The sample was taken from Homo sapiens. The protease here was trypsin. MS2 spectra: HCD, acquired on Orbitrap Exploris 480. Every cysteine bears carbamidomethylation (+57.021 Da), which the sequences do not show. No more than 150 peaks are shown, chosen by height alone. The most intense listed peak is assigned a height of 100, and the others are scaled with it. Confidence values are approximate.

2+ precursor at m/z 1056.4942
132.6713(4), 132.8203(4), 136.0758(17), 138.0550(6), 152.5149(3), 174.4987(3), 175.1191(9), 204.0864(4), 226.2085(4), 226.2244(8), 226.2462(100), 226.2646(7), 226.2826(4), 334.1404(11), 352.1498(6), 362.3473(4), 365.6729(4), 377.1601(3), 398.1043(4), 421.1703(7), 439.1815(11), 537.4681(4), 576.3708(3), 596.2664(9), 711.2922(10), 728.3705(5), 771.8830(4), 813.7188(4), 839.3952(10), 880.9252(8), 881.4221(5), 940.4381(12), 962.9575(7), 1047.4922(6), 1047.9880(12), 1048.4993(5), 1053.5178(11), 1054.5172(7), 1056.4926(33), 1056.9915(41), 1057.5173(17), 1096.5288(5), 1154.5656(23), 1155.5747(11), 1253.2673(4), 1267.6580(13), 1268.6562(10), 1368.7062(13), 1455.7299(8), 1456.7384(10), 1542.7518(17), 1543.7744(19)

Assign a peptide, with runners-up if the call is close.
STYSMSSTLTLTKDEYER (almost certain)

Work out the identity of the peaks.
y1 at 175.1191, y4 at 596.2664, y5 at 711.2922, y6 at 839.3952, y7 at 940.4381, y8 at 1053.5178, y9 at 1154.5656, y10 at 1267.6580, y11 at 1368.7062, y12 at 1455.7299, y12(2+) at 728.3705, y13 at 1542.7518, y13(2+) at 771.8830, y15(2+) at 880.9252, b3 at 352.1498, b4 at 439.1815, b3-H2O at 334.1404, b4-H2O at 421.1703, parent-H2O(2+) at 1047.4922, parent-NH3(2+) at 1047.9880, parent(2+) at 1056.4926, immonium Y at 136.0758, y15(2+) 13C at 881.4221, y8 13C at 1054.5172, parent(2+) 13C at 1056.9915, y9 13C at 1155.5747, y10 13C at 1268.6562, y12 13C at 1456.7384